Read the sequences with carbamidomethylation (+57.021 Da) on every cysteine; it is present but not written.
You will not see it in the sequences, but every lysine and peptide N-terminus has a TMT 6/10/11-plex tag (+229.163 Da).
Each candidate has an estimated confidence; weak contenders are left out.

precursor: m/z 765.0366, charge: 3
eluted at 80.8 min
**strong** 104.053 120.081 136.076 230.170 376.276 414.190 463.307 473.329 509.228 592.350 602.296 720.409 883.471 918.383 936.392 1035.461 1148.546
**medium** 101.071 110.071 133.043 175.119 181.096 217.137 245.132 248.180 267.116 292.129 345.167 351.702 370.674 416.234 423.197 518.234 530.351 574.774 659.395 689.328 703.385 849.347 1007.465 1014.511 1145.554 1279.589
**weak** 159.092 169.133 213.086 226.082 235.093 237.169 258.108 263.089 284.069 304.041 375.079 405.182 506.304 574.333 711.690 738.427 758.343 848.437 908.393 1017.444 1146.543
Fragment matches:
- 101.07: imm(Q)
- 104.05: imm(M)
- 133.04: imm(C(cam))
- 136.08: imm(Y)
- 217.14: LM-CO internal
- 230.17: whole tag
- 235.09: MM-CO internal
- 245.13: LM internal
- 258.11: QE internal
- 263.09: MM internal
- 292.13: YQ internal
- 351.70: y4-H2O++
- 376.28: y1
- 416.23: b2
- 463.31: y2
- 592.35: y3
- 602.30: b4
- 689.33: b5
- 703.39: y4-NH3
- 720.41: y4
- 883.47: y5
- 908.39: a7
- 918.38: b7-H2O
- 936.39: b7
- 1007.47: a8
- 1014.51: y6
- 1017.44: b8-H2O
- 1035.46: b8
- 1145.55: y7
- 1148.55: b9
- 1279.59: b10
Assignment: ADGESCSVLMMYQESK - 99%
Mods: only the fixed ones | Calculated mass: 2292.0842 Da | Bonds covered: 12 of 15 | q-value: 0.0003 | Organism: Bos taurus | Order not fixed by the main ion series: A1-D2, G3-E4, C6-S7

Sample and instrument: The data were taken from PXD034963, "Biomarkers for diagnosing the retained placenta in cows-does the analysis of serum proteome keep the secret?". The sample is from Bos taurus. The sample: material: serum; time: 12-24 h after calving; mixed groups: retained placenta and physiologic puerperium samples plus pooled internal standard. Proteins were proteolysed with trypsin. The instrument in this experiment was Q Exactive.